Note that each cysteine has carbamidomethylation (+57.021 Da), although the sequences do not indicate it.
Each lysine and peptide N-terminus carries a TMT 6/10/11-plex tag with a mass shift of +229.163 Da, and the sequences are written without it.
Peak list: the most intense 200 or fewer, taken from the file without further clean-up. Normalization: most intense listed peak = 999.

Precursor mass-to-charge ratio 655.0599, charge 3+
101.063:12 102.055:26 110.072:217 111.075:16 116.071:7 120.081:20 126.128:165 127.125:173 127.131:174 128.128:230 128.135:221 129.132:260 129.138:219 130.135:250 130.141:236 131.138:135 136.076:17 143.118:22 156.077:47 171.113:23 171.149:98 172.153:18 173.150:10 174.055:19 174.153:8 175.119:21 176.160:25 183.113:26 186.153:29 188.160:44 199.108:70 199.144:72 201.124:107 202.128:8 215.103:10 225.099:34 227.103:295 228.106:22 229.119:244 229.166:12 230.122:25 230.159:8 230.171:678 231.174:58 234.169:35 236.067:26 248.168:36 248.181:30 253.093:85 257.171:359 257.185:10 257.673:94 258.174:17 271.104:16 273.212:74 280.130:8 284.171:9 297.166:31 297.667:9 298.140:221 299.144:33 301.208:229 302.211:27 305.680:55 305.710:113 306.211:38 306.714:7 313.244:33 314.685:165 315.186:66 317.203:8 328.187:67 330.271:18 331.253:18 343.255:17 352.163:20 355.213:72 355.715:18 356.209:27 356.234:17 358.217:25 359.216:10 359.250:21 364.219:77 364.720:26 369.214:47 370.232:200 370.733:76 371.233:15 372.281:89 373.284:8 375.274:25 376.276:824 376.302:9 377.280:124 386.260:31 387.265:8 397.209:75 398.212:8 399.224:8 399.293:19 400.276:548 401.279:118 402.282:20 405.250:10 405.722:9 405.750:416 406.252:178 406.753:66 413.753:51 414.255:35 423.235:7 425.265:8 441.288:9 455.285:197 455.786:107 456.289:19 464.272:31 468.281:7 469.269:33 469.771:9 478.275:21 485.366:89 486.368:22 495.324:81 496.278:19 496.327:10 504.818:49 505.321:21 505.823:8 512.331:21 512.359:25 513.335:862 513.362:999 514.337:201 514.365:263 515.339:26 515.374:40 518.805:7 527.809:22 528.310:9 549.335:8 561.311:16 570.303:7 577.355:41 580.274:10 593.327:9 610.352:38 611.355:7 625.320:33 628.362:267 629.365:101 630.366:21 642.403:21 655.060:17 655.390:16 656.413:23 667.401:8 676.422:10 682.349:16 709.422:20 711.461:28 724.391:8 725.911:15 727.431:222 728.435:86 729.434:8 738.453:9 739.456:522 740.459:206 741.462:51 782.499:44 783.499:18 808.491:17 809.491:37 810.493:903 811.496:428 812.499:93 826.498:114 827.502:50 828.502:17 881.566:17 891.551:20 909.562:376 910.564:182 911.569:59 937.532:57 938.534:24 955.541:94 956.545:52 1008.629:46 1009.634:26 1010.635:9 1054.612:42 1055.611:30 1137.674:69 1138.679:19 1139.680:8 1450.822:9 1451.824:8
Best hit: AVIPEAVVEVVDHK, 99%
Modified residues: only the fixed ones | Formula: C84[13C]8H153N19[15N]2O25 | Calculated mass: 1962.1556 Da | Precursor mass error: +1.2 ppm | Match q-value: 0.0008 | Source protein: Protein arginine N-methyltransferase 3 (Prmt3, Q922H1) | Position in protein: 394-407 | Taxon: Mus musculus
Ion assignments: [(102.055, "imm. E"), (110.072, "imm. H"), (111.075, "imm. H iso1"), (126.128, "reporter ion"), (127.125, "reporter ion"), (127.131, "reporter ion"), (128.128, "reporter ion"), (128.135, "reporter ion"), (129.132, "reporter ion"), (129.138, "reporter ion"), (130.135, "reporter ion"), (130.141, "reporter ion"), (131.138, "reporter ion"), (143.118, "AV-CO internal"), (171.113, "AV internal"), (171.149, "VV-CO internal"), (172.153, "VV-CO internal iso1"), (199.108, "PE-CO internal"), (199.144, "VV internal"), (201.124, "VE-CO internal"), (202.128, "VE-CO internal iso1"), (215.103, "VD internal"), (225.099, "DH-CO internal"), (227.103, "PE internal"), (228.106, "PE internal iso1"), (229.119, "VE internal"), (230.122, "VE internal iso1"), (230.171, "tag ion"), (231.174, "tag ion iso1"), (253.093, "DH internal"), (257.171, "y2(2+)"), (257.673, "y2(2+) iso1"), (258.174, "y2(2+) iso2"), (273.212, "a1"), (280.130, "PEA-H2O internal"), (298.140, "PEA internal"), (299.144, "PEA internal iso1"), (301.208, "b1"), (302.211, "b1 iso1"), (305.680, "y3-H2O(2+)"), (314.685, "y3(2+)"), (315.186, "y3(2+) iso1"), (328.187, "VVE internal"), (352.163, "VDH internal"), (355.213, "y4-H2O(2+)"), (355.715, "y4-H2O(2+) iso1"), (359.250, "y1-NH3"), (364.219, "y4(2+)"), (364.720, "y4(2+) iso1"), (372.281, "a2"), (373.284, "a2 iso1"), (376.276, "y1"), (377.280, "y1 iso1"), (397.209, "PEAV internal"), (398.212, "PEAV internal iso1"), (399.224, "EAVV internal"), (400.276, "b2"), (401.279, "b2 iso1"), (402.282, "b2 iso2"), (413.753, "y5(2+)"), (414.255, "y5(2+) iso1"), (469.269, "y6-H2O(2+)"), (469.771, "y6-H2O(2+) iso1"), (478.275, "y6(2+)"), (485.366, "a3"), (486.368, "a3 iso1"), (495.324, "y2-H2O"), (496.278, "PEAVV internal"), (496.327, "y2-H2O iso1"), (513.335, "y2"), (513.362, "b3"), (514.337, "y2 iso1"), (514.365, "b3 iso1"), (515.339, "y2 iso2"), (518.805, "y7-H2O(2+)"), (527.809, "y7(2+)"), (528.310, "y7(2+) iso1"), (610.352, "y3-H2O"), (611.355, "y3-H2O iso1"), (625.320, "PEAVVE internal"), (628.362, "y3"), (629.365, "y3 iso1"), (630.366, "y3 iso2"), (655.060, "parent(3+)"), (655.390, "parent(3+) iso1"), (709.422, "y4-H2O"), (711.461, "a5"), (725.911, "y11(2+)"), (727.431, "y4"), (728.435, "y4 iso1"), (729.434, "y4 iso2"), (739.456, "b5"), (740.459, "b5 iso1"), (741.462, "b5 iso2"), (782.499, "a6"), (783.499, "a6 iso1"), (808.491, "y5-H2O"), (810.493, "b6"), (811.496, "b6 iso1"), (812.499, "b6 iso2"), (826.498, "y5"), (827.502, "y5 iso1"), (828.502, "y5 iso2"), (881.566, "a7"), (891.551, "b7-H2O"), (909.562, "b7"), (910.564, "b7 iso1"), (911.569, "b7 iso2"), (937.532, "y6-H2O"), (938.534, "y6-H2O iso1"), (955.541, "y6"), (956.545, "y6 iso1"), (1008.629, "b8"), (1009.634, "b8 iso1"), (1010.635, "b8 iso2"), (1054.612, "y7"), (1055.611, "y7 iso1"), (1137.674, "b9"), (1138.679, "b9 iso1"), (1139.680, "b9 iso2")]

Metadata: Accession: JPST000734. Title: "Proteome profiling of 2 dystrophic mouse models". Organism of origin: Mus musculus. Experimental condition: strain: C57BL/6 background; material: tibialis anterior muscle; health: mixed: healthy and Duchenne muscular dystrophy models; time: 16 weeks of age; multiplexed genotypes: wild type, mdx, mdx52 (3 mice each); fraction: IEF fraction 61. Digestion of the proteins employed trypsin. Note that the data were acquired on Q Exactive with HCD fragmentation.